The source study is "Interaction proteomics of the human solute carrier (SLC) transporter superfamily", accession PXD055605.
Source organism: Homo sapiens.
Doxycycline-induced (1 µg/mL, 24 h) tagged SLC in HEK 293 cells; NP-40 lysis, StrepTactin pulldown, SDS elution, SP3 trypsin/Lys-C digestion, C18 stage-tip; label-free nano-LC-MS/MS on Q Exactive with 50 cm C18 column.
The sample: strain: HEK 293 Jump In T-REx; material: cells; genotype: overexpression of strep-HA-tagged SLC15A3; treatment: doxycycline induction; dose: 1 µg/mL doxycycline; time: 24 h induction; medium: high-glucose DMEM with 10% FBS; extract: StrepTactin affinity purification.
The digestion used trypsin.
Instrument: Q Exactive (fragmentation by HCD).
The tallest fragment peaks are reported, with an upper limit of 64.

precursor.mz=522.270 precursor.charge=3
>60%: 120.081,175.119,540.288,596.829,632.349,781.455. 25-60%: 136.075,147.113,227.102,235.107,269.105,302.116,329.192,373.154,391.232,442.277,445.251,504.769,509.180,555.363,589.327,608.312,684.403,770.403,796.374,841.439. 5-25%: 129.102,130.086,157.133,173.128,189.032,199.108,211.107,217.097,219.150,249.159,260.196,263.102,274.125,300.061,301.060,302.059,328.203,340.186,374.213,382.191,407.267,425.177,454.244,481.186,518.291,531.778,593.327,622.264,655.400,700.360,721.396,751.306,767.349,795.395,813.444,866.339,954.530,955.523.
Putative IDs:
1) (fo)-C(cam)LALATHDNPLRR (90%)
PTMs: formylation on the N-terminus and carbamidomethylation on C1 | Theoretical neutral mass: 1563.7940 Da | Share of listed intensity explained: 29% | Bonds covered: 8 of 12 | Species: Homo sapiens | Observed mass: 1563.788 Da
Fragment matches:
- 175.119: y1
- 655.400: y5
- 328.203: y5^2
- 454.244: y7^2
- 504.769: y8^2
- 540.288: y9^2
- 596.829: y10^2
- 632.349: y11^2
- 189.032: b1
- 302.116: b2
- 373.154: b3
- 531.778: y9-NH3^2
- 274.125: a2
- 425.177: int(ATHD)